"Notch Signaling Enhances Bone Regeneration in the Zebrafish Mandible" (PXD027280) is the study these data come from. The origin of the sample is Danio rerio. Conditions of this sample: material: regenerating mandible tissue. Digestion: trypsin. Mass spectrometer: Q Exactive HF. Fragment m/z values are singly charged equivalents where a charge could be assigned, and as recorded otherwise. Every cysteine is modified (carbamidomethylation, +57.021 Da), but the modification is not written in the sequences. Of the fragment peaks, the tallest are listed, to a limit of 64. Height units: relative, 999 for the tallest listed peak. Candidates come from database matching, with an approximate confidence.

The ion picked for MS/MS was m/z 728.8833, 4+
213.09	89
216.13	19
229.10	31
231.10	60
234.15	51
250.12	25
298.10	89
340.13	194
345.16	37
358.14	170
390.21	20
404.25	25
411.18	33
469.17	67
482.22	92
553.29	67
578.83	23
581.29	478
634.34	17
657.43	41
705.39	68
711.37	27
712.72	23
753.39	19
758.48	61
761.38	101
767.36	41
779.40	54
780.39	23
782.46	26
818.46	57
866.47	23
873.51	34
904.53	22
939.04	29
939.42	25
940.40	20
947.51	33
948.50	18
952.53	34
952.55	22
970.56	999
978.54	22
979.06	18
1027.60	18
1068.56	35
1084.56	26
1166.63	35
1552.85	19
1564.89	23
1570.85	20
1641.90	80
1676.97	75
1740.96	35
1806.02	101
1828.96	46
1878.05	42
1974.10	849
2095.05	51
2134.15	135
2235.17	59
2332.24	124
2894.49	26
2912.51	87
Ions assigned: y18+ (1974.10), b5+ (581.29), y19+ (2134.15), y21+ (2332.24), b7-H2O+ (761.38), y16+ (1806.02), b4+ (482.22), internal TE-H2O (213.09), b2+ (298.10), prec+ (2912.51), y15+ (1676.97), y7+ (705.39), internal TE (231.10), y20+ (2235.17), y8+ (818.46), b7+ (779.40), b18+ (2095.05), y2+ (234.15), b16+ (1828.96), internal CIA (345.16), y21++ (1166.63), y9+ (947.51), b3+ (411.18), y17++ (939.04), y10+ (1084.56), y14++ (782.46), b8+ (939.42), y4+ (404.25), y18-H2O++ (978.54), y2-H2O+ (216.13), y6+ (634.34)
ID: HCIAVPTCPAELLRPIHEIATEAVSK - very high, 99%
Modified residues: only the fixed ones | Elemental formula: C127H210N36O38S2 | Theoretical neutral mass: 2911.5048 Da | Error: -0.2 ppm | Explained intensity: 56% | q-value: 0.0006 | Protein: Vitellogenin 4 precursor (vtg4, A0A8M1NAN4) | Organism: Danio rerio | Order not shown by the fragments: H1-C2, L13-I16, T21-E22, A23-V24, S25-K26